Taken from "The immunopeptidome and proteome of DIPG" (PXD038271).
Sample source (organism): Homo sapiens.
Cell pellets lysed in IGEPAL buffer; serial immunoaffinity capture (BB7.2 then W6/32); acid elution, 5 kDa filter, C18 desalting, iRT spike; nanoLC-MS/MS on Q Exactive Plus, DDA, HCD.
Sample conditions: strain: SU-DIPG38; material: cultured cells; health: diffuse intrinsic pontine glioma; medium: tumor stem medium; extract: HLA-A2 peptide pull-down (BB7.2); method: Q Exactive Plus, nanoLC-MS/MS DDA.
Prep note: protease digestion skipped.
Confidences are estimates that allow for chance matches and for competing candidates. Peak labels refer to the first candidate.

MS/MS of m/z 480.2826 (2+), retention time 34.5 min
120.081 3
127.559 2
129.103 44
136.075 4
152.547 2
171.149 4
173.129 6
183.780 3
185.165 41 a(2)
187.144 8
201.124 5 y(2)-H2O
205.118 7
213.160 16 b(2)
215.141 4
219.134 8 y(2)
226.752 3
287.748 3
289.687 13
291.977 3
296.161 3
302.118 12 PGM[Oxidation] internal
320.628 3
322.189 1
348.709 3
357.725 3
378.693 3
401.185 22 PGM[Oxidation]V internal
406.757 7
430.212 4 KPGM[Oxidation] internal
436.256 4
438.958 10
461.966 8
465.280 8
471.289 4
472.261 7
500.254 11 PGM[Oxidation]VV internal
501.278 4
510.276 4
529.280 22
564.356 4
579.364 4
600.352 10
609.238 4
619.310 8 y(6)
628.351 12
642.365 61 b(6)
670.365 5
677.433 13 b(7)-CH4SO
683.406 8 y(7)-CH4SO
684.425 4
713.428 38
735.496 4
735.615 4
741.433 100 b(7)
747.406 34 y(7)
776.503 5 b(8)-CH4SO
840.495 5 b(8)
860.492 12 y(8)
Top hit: VLKPGM[Oxidation]VVT
Chance of being right: 98%
Chemical formula: C43H78N10O12S
Calculated mass: 958.5521 Da
Intensity explained: 56%
Bonds covered: 6 of 8
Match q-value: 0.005